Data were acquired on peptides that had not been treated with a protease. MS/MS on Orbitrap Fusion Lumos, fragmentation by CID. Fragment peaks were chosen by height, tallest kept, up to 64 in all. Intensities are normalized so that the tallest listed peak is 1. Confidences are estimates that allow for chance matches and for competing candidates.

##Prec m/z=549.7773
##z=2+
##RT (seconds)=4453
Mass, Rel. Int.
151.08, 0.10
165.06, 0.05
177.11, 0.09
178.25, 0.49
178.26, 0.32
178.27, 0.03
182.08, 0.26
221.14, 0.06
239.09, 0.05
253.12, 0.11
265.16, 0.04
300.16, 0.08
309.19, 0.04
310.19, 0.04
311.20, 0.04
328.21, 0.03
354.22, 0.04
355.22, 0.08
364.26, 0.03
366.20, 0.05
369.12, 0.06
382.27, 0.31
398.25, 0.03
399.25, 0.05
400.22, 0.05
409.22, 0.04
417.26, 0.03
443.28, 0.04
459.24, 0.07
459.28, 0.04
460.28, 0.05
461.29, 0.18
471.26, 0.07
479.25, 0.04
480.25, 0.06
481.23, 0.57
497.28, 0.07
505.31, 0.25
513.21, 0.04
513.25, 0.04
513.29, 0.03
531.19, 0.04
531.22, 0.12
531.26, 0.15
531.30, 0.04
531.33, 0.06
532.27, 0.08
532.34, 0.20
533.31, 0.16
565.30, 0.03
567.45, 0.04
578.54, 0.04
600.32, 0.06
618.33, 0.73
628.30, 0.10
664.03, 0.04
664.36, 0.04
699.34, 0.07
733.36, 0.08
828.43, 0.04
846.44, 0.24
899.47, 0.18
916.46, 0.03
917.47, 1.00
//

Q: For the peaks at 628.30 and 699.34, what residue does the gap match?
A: The gap comes to 71.04. The residue that fits is alanine (A), residue mass 71.04.

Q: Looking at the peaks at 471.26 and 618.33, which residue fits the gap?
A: Observed 147.07, residue mass 147.07, matched to phenylalanine (F).

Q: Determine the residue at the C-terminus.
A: Tyrosine, written Y.

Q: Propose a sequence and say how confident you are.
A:
1. TIGQAFDLAY | good

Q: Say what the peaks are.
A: 182.08 is y1; 253.12 is y2; 300.16 is int(DLA); 366.20 is y3; 400.22 is b4; 471.26 is b5; 481.23 is y4; 600.32 is b6-18; 618.33 is b6; 628.30 is y5; 699.34 is y6; 733.36 is b7; 828.43 is b8-18; 846.44 is b8; 899.47 is b9-18; 917.47 is b9

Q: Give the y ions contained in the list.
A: y1, y2, y3, y4, y5 and y6.